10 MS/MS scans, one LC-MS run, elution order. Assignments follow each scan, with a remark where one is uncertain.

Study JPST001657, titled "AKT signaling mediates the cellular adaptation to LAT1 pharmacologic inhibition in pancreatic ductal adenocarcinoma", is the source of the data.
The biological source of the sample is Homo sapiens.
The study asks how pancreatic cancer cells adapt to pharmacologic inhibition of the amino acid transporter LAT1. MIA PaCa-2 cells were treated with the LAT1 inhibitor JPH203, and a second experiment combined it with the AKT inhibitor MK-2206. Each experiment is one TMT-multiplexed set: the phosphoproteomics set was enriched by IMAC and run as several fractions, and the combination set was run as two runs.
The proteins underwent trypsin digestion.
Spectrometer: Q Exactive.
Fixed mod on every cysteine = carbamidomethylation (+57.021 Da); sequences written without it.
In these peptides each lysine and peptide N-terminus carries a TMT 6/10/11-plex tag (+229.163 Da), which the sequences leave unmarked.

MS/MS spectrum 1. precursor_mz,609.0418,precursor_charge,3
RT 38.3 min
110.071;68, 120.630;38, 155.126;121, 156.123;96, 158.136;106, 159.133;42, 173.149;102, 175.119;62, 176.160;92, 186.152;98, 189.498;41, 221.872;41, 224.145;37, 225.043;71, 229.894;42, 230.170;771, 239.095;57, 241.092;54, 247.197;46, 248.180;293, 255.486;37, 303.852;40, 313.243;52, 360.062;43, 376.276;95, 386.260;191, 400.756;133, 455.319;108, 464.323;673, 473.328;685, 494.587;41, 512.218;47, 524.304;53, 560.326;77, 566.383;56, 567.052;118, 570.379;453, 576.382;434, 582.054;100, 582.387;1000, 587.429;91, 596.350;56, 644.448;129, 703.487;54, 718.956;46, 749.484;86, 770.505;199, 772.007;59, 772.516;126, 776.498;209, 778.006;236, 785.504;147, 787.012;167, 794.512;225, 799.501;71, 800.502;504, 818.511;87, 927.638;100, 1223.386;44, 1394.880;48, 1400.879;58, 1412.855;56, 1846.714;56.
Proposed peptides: {"KGSS[Phospho]PKPK": 0.95}
Modifications: phosphorylation on S4
Monoisotopic mass: 1824.1046 Da
Precursor error: -0.5 ppm
Labelled peaks: [(230.170, "cleaved tag"), (376.276, "y1"), (400.756, "b4-H3PO4²⁺"), (455.319, "y2-H2O"), (464.323, "y4²⁺"), (473.328, "y2"), (576.382, "prec-H3PO4³⁺"), (587.429, "b1"), (644.448, "b2"), (703.487, "a3"), (800.502, "b4-H3PO4"), (927.638, "y4")]

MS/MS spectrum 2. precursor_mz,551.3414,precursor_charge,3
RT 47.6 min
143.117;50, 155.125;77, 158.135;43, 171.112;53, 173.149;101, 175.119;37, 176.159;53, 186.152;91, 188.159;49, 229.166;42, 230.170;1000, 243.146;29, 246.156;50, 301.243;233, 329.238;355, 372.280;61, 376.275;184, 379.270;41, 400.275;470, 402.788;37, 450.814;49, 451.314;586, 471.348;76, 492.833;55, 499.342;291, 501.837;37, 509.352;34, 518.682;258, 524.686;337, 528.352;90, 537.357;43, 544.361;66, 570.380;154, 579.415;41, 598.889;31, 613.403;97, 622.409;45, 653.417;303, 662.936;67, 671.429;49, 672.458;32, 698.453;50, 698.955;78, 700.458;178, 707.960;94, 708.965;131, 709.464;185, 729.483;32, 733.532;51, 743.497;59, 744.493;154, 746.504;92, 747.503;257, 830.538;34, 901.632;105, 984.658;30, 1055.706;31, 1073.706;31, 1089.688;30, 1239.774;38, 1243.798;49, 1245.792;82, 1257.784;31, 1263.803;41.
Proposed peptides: {"VAVAT[Phospho]PAKK": 0.99}
Modifications: phosphorylation on T5
Monoisotopic mass: 1651.0042 Da
Precursor error: -1.1 ppm
Labelled peaks: [(143.117, "AV-CO internal"), (171.112, "AV internal"), (230.170, "cleaved tag"), (301.243, "a1"), (329.238, "b1"), (372.280, "a2"), (376.275, "y1"), (400.275, "b2"), (402.788, "y3²⁺"), (451.314, "y4²⁺"), (471.348, "a3"), (492.833, "y5-H3PO4²⁺"), (499.342, "b3"), (518.682, "prec-H3PO4³⁺"), (528.352, "y6-H3PO4²⁺"), (570.380, "b4"), (613.403, "y8-H3PO4²⁺"), (653.417, "b5-H3PO4"), (733.532, "y2"), (984.658, "y5-H3PO4")]

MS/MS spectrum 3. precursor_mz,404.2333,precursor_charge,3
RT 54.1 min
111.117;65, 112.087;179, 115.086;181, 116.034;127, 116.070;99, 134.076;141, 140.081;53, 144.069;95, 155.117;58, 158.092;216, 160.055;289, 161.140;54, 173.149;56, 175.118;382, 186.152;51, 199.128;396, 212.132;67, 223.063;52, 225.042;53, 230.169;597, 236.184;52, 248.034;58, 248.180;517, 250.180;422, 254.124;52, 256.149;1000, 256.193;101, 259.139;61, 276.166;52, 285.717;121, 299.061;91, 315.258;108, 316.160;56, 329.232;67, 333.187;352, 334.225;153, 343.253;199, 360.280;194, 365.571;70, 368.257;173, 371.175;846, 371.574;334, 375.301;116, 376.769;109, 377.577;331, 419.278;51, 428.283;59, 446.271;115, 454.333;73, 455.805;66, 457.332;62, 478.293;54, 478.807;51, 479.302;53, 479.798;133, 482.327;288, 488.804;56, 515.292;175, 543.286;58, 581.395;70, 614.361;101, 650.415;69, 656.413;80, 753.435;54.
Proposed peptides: {"LRVS[Phospho]LGTR": 0.99}
Modifications: phosphorylation on S4
Monoisotopic mass: 1209.6798 Da
Precursor error: -1.4 ppm
Labelled peaks: [(112.087, "Imm-R-NH3"), (158.092, "y1-NH3"), (175.118, "y1"), (230.169, "cleaved tag"), (250.180, "b2²⁺"), (259.139, "y2-NH3"), (276.166, "y2"), (315.258, "a1"), (316.160, "y3-NH3"), (333.187, "y3"), (334.225, "b4-H3PO4²⁺"), (343.253, "b1"), (371.574, "prec-H3PO4³⁺"), (419.278, "b6-H3PO4²⁺"), (446.271, "y4"), (482.327, "b2-NH3"), (515.292, "y5-H3PO4"), (581.395, "b3-NH3"), (614.361, "y6-H3PO4")]

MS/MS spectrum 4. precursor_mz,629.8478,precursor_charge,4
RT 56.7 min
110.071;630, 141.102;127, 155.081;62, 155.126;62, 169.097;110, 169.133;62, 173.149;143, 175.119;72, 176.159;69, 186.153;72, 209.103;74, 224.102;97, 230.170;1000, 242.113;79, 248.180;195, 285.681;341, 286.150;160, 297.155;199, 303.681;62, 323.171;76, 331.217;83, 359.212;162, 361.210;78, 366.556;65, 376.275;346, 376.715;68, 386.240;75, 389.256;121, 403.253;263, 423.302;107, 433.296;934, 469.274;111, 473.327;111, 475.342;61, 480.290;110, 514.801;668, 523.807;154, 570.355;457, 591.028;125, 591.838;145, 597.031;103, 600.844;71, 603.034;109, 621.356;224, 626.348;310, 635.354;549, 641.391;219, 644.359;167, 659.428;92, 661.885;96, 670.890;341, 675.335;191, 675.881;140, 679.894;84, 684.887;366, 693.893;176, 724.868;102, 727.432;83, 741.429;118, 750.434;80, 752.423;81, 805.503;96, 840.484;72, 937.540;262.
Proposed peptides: {"MSKPGS[Phospho]PGSVIPAQAHGK": 0.70, "MSKPGSPGS[Phospho]VIPAQAHGK": 0.30}
Labelled peaks (first sequence): [(110.071, "Imm-H"), (141.102, "PA-CO internal"), (155.081, "PG internal"), (169.097, "PA internal"), (209.103, "AH internal"), (224.102, "PGS-H2O internal"), (230.170, "cleaved tag"), (242.113, "PGS internal"), (285.681, "y3²⁺"), (297.155, "PAQ internal"), (361.210, "b1"), (376.275, "y1"), (376.715, "y5-NH3²⁺"), (403.253, "b3²⁺"), (433.296, "y2"), (469.274, "y7²⁺"), (480.290, "b5²⁺"), (514.801, "b6-H3PO4²⁺"), (570.355, "y3"), (591.838, "b8-H3PO4²⁺"), (635.354, "b9-H3PO4²⁺"), (641.391, "y4"), (675.335, "b9-H2O²⁺"), (684.887, "b10-H3PO4²⁺"), (724.868, "b10-H2O²⁺"), (741.429, "b11-H3PO4²⁺"), (752.423, "y5-NH3"), (805.503, "b3"), (840.484, "y6"), (937.540, "y7")]

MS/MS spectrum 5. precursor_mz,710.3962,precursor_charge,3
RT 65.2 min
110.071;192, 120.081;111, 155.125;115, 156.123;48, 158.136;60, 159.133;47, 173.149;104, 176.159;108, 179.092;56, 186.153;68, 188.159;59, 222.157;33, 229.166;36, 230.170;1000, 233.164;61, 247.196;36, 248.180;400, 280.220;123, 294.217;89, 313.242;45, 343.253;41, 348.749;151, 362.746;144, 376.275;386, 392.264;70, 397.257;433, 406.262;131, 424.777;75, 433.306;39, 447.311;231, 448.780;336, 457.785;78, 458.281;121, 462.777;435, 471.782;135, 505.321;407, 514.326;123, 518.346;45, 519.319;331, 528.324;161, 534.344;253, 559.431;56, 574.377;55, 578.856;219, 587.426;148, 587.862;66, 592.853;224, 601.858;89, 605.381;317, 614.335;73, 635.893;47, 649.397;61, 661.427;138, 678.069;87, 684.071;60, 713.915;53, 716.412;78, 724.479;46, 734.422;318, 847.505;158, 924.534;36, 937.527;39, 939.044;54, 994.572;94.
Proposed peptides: {"KHS[Phospho]MLFIEASAK": 0.99}
Modifications: phosphorylation on S3
Monoisotopic mass: 2128.1724 Da
Precursor error: -2.7 ppm
Labelled peaks: [(110.071, "Imm-H"), (120.081, "Imm-F"), (230.170, "cleaved tag"), (294.217, "b1²⁺"), (362.746, "b2²⁺"), (376.275, "y1"), (397.257, "b3-H3PO4²⁺"), (447.311, "y2"), (462.777, "b4-H3PO4²⁺"), (519.319, "b5-H3PO4²⁺"), (534.344, "y3"), (559.431, "a1"), (587.426, "b1"), (592.853, "b6-H3PO4²⁺"), (605.381, "y4"), (649.397, "b7-H3PO4²⁺"), (713.915, "b8-H3PO4²⁺"), (716.412, "y5-H2O"), (724.479, "b2"), (734.422, "y5"), (847.505, "y6"), (994.572, "y7")]

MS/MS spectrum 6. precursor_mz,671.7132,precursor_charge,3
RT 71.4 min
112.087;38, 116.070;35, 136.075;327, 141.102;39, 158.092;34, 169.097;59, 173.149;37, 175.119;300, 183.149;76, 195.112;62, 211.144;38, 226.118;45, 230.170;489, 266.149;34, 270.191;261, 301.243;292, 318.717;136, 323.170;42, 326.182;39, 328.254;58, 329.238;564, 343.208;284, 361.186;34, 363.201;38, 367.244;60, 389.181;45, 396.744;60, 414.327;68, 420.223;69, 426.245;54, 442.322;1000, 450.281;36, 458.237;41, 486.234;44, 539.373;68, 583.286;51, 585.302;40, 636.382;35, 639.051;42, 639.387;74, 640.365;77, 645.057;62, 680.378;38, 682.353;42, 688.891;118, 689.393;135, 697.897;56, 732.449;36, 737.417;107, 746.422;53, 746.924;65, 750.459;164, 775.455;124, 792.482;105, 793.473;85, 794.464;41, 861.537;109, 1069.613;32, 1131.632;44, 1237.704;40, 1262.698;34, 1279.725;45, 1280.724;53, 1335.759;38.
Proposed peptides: {"VLPPPAGYVPIRT[Phospho]PAR": 0.99}
Modifications: phosphorylation on T13
Monoisotopic mass: 2012.1175 Da
Precursor error: +0.1 ppm
Labelled peaks: [(112.087, "Imm-R-NH3"), (136.075, "Imm-Y"), (141.102, "PA-CO internal"), (158.092, "y1-NH3"), (169.097, "PA internal"), (175.119, "y1"), (183.149, "LP-CO internal"), (195.112, "PP internal"), (211.144, "LP internal"), (226.118, "PAG internal"), (230.170, "cleaved tag"), (266.149, "PPA internal"), (270.191, "IR internal"), (301.243, "a1"), (323.170, "PPAG internal"), (326.182, "y3-NH3"), (329.238, "b1"), (343.208, "y3"), (363.201, "PPPA internal"), (367.244, "PIR internal"), (389.181, "PAGY internal"), (396.744, "y7-H3PO4²⁺"), (414.327, "a2"), (420.223, "PPPAG internal"), (426.245, "y4-H3PO4"), (442.322, "b2"), (486.234, "PPAGY internal"), (539.373, "b3"), (583.286, "PPPAGY internal"), (585.302, "PPAGYV internal"), (639.051, "prec-H3PO4³⁺"), (639.387, "prec-H3PO4³⁺+i"), (640.365, "y12-H3PO4²⁺"), (688.891, "y13-H3PO4²⁺"), (689.393, "y13-H3PO4²⁺+i"), (737.417, "y14-H3PO4²⁺"), (792.482, "y7-H3PO4"), (861.537, "b7"), (1279.725, "y12-H3PO4"), (1280.724, "y12-H3PO4+i")]

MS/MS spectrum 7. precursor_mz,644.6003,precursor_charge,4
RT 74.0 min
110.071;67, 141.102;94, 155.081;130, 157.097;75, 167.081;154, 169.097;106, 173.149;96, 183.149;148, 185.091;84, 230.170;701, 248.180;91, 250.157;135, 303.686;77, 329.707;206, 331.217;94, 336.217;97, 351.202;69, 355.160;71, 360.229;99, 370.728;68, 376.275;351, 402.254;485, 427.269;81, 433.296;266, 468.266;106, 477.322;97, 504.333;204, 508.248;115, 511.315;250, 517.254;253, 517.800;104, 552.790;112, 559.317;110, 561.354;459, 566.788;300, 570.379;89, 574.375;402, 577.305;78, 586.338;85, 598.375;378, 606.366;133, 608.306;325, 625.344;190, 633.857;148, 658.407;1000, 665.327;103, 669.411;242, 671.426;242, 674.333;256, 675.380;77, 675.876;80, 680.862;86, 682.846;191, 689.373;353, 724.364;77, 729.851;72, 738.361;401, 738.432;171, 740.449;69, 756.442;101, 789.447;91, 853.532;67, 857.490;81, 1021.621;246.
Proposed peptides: {"RHT[Phospho]LSEVTNQLVVMPGAGK": 0.98}
Modifications: phosphorylation on T3
Monoisotopic mass: 2574.3759 Da
Precursor error: -1.5 ppm
Labelled peaks: [(110.071, "Imm-H"), (155.081, "PG internal"), (230.170, "cleaved tag"), (303.686, "b3-H3PO4²⁺"), (329.707, "y5²⁺"), (360.229, "b4-H3PO4²⁺"), (376.275, "y1"), (433.296, "y2"), (468.266, "b6-H3PO4²⁺"), (504.333, "y3"), (508.248, "b6-H2O²⁺"), (517.254, "b6²⁺"), (517.800, "b7-H3PO4²⁺"), (561.354, "y4"), (566.788, "b7²⁺"), (606.366, "b3-H3PO4"), (608.306, "b8-H2O²⁺"), (625.344, "b9-H3PO4²⁺"), (658.407, "y5"), (665.327, "b9-H2O²⁺"), (674.333, "b9²⁺"), (689.373, "b10-H3PO4²⁺"), (729.851, "b10-NH3²⁺"), (738.361, "b10²⁺"), (789.447, "y6")]

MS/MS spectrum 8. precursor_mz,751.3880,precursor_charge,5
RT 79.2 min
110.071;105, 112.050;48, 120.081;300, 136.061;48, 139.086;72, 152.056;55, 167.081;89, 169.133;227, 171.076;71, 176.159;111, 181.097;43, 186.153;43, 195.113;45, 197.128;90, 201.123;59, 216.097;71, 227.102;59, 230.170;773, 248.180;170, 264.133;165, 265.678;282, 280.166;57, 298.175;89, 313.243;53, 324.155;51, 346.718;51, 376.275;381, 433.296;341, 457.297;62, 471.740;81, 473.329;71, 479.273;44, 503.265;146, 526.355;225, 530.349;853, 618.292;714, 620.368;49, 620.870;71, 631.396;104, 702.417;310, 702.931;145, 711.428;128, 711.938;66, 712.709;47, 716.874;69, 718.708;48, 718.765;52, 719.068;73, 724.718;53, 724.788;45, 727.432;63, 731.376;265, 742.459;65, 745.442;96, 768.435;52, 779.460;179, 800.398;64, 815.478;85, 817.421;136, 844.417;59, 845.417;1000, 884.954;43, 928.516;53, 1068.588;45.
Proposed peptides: {"GTDDLNPVTSTPAKPSS[Phospho]PPPEFSFNTPGK": 0.30, "GTDDLNPVTST[Phospho]PAKPSSPPPEFSFNTPGK": 0.15, "GTDDLNPVTSTPAKPS[Phospho]SPPPEFSFNTPGK": 0.15, "GTDDLNPVTSTPAKPSSPPPEFS[Phospho]FNTPGK": 0.10, "none of these": 0.30}
Labelled peaks (first sequence): [(120.081, "Imm-F"), (169.133, "PV-CO internal"), (195.113, "PP internal"), (197.128, "PV internal"), (201.123, "VT internal"), (216.097, "NT internal"), (227.102, "PE internal"), (230.170, "cleaved tag"), (265.678, "y3²⁺"), (280.166, "PVT-H2O internal"), (298.175, "PVT internal"), (324.155, "PPE internal"), (376.275, "y1"), (433.296, "y2"), (503.265, "b3"), (526.355, "PAK internal"), (530.349, "y3"), (618.292, "b4"), (631.396, "y4"), (716.874, "y11-NH3²⁺"), (727.432, "y5-H2O"), (731.376, "b5"), (745.442, "y5"), (817.421, "a6"), (845.417, "b6"), (928.516, "b14²⁺")]

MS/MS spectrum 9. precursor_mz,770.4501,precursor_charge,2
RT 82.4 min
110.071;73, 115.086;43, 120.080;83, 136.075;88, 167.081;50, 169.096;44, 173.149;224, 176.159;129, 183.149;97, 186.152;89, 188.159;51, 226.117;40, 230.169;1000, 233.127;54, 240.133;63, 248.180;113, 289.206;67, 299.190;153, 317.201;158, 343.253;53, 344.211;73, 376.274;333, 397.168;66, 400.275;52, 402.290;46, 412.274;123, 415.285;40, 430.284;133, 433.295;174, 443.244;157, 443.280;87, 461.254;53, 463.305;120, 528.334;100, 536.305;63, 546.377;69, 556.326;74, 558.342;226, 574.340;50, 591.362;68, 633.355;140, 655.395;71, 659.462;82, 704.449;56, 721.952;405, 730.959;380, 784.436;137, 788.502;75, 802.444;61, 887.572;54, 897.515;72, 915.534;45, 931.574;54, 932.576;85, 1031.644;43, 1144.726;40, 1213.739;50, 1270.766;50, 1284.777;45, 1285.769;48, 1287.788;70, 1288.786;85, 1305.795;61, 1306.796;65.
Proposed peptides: {"S[Phospho]LVGGLLQSK": 0.90}
Modifications: phosphorylation on S1
Monoisotopic mass: 1538.8839 Da
Precursor error: +1.1 ppm
Labelled peaks: [(230.169, "cleaved tag"), (376.274, "y1"), (397.168, "b1"), (412.274, "b2-H3PO4"), (463.305, "y2"), (574.340, "y3-NH3"), (591.362, "y3"), (704.449, "y4"), (931.574, "y7")]

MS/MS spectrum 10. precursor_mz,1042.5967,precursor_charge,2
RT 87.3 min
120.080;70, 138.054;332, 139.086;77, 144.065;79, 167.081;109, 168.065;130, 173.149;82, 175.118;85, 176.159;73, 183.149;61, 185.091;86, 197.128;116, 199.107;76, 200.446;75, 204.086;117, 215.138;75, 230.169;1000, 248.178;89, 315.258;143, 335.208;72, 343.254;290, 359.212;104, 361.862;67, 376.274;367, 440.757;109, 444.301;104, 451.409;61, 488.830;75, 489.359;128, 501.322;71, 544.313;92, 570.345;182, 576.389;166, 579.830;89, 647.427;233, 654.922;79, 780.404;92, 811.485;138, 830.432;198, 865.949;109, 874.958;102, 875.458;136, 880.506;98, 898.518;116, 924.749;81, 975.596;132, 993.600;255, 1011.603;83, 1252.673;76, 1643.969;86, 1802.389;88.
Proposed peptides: {"LTGS[Phospho]QLSITQVASIK": 0.98}
Modifications: phosphorylation on S4
Monoisotopic mass: 2083.1696 Da
Precursor error: +4.5 ppm
Labelled peaks: [(230.169, "cleaved tag"), (315.258, "a1"), (343.254, "b1"), (376.274, "y1"), (444.301, "b2"), (489.359, "y2"), (501.322, "b3"), (570.345, "b4-H3PO4"), (576.389, "y3"), (647.427, "y4"), (811.485, "b6-H3PO4"), (898.518, "b7-H3PO4"), (975.596, "y7"), (993.600, "prec-H3PO4²⁺"), (1011.603, "b8-H3PO4")]